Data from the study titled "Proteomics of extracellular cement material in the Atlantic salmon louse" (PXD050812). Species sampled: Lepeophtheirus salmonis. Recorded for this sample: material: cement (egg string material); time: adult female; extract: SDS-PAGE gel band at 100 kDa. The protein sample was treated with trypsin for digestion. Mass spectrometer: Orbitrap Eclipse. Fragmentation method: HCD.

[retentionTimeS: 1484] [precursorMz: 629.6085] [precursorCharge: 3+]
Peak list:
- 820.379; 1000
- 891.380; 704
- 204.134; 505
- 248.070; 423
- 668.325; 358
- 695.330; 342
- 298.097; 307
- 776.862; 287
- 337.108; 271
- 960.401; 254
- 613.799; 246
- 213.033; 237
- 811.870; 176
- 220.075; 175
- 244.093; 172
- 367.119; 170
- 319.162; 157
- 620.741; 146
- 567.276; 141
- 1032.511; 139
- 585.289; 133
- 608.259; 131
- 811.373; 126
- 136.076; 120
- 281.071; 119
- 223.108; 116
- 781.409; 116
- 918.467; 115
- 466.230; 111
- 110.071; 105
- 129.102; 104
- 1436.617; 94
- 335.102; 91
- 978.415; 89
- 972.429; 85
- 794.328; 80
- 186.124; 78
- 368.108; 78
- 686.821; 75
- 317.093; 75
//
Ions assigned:
ion	m/z
y2 +GK	204.134
y3 +D	319.162
y4 +F	466.230
y5 +T	567.276
y6 +T	668.325
y7 +I	781.409
y8 +H	918.467
y9 +N	1032.511
y10²⁺ +H	585.289
y11²⁺ +G	613.799
y12²⁺ +Y	695.330
y13²⁺ +Y	776.862
y14²⁺ +S	820.379
b2 +SC(cam)	248.070
b3 +S	335.102
y1-H2O	129.102
y2-H2O	186.124
y12-NH3²⁺	686.821
y14-H2O²⁺	811.373
y14-NH3²⁺	811.870
b3-H2O	317.093
a2	220.075
Imm-H	110.071
Imm-Y	136.076
Best match: SC(cam)SYYGHNHITTFDGK (0.99)
PTMs: carbamidomethylation on C2
Elemental formula: C82H115N23O27S
Monoisotopic mass: 1885.8053 Da
Mass error: -0.9 ppm
Intensity explained: 63%
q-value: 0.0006